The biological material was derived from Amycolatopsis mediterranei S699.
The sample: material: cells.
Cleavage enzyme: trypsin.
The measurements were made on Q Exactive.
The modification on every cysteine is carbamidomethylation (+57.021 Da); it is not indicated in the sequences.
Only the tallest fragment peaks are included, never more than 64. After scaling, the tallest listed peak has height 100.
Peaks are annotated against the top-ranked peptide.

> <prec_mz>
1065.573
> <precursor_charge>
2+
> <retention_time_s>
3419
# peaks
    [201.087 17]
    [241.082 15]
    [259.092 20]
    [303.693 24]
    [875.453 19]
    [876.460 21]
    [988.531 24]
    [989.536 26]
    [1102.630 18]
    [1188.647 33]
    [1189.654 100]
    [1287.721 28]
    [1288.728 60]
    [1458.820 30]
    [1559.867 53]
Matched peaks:
ion	m/z
y_8	875.453
y_9	988.531
y_11	1188.647
y_12	1287.721
b_2	201.087
y_8 isotope	876.460
y_9 isotope	989.536
Interpretation: AEEELTGLVSLLESQGVTVR (90%)
PTMs: none | Calculated monoisotopic mass: 2129.1216 Da | Bond coverage: 5 of 19 | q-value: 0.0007 | Species: Amycolatopsis mediterranei